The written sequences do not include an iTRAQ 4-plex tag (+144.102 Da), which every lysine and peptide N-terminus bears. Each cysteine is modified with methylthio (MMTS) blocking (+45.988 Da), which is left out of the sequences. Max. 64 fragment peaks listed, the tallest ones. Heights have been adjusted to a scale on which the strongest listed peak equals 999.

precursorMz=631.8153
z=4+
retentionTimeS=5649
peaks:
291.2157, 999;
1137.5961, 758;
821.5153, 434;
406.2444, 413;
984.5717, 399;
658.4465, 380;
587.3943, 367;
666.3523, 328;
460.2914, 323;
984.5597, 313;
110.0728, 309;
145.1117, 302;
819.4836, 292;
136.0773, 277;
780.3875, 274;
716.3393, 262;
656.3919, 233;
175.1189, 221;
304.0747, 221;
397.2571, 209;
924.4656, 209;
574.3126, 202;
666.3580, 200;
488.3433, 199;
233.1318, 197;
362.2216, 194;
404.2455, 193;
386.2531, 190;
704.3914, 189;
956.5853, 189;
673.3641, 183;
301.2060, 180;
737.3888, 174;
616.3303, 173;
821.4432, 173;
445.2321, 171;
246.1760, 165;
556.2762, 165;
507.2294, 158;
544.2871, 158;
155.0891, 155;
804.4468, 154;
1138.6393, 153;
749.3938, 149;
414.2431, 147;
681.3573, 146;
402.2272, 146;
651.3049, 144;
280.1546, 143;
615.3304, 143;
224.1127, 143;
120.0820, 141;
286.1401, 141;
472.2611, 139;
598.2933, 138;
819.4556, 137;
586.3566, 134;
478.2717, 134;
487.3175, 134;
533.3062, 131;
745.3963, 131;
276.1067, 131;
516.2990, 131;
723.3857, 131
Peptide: AKVAYYPGCALEGSGGPYDK
Chance of being right: 0.99
Modified residues: only the fixed ones
Monoisotopic mass: 2523.2503 Da
Precursor error: -7.2 ppm
Intensity explained: 30%
Bond coverage: 11 of 19
Observed mass: 2523.232 Da
Order taken from the database: A1-K2, V3-A4, P7-G8, C9-E12, G13-S14, P17-Y18
Assigned peaks:
291.2157 y1
406.2444 y2
666.3580 y4
723.3857 y5
780.3875 y6
924.4656 y8
488.3433 b2
658.4465 b4
821.5153 b5
984.5717 b6
1138.6393 b8
956.5853 a6
136.0773 imm. Y

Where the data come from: Species of origin: Acidithiobacillus ferrooxidans ATCC 53993. Experimental condition: strain: ATCC 53993; material: cells; itraq mix: control (114), adapted to 100 mM CdSO4 (115), 60 min shock in 75 mM CdSO4 (116). Proteolysis: trypsin. The instrument was TripleTOF 5600.